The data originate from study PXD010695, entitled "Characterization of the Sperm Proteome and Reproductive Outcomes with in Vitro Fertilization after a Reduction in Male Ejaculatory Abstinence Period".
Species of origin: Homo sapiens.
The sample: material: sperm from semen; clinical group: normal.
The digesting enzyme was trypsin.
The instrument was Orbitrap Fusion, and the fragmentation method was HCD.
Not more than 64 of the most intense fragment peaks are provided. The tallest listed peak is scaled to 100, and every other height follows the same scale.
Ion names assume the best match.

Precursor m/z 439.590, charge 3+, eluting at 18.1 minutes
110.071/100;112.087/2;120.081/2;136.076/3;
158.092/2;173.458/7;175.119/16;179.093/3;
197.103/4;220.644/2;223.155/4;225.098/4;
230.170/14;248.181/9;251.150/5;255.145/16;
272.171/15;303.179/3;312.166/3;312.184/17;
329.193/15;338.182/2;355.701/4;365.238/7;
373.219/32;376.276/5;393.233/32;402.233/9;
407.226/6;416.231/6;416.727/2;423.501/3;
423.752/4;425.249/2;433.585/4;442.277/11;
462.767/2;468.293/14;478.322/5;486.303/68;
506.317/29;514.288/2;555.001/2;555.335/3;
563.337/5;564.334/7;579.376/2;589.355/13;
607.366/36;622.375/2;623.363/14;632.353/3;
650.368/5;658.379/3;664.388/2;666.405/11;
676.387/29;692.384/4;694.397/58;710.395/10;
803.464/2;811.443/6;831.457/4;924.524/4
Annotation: 175.119: y1 +R, 272.171: y2 +P, 373.219: y3 +T, 486.303: y4 +L, 623.363: y5 +H, 312.184: y5²⁺, 710.395: y6 +S, 355.701: y6²⁺, 811.443: y7 +T, 924.524: y8 +L, 462.767: y8²⁺, 393.233: b1 +[TMT6plex]-Y, 506.317: b2 +L, 607.366: b3 +T, 694.397: b4 +S, 831.457: b5 +H, 416.231: b5²⁺, 158.092: y1-NH3, 255.145: y2-NH3, 468.293: y4-H2O, 303.179: y5-H2O²⁺, 692.384: y6-H2O, 589.355: b3-H2O, 676.387: b4-H2O, 407.226: b5-H2O²⁺, 514.288: b7-H2O²⁺, 365.238: a1, 478.322: a2, 579.376: a3, 666.405: a4, 803.464: a5, 433.585: parent-H2O³⁺, 197.103: int(SH-CO), 223.155: int(HL-CO), 225.098: int(SH), 251.150: int(HL), 338.182: int(SHL), 110.071: Imm-H, 112.087: Imm-R-NH3, 136.076: Imm-Y, 230.170: cleaved tag
First choice: [TMT6plex]-YLTSHLTPR, very high, 99%
Modified residues: a TMT 6/10/11-plex tag on the N-terminus; Theoretical neutral mass: 1315.7451 Da; Bond coverage: 8 of 8; Protein match: Testis-expressed protein 44 (TEX44, Q53QW1); Protein's organism: Homo sapiens; Precursor neutral mass: 1315.748 Da; Order not fixed by the main ion series: none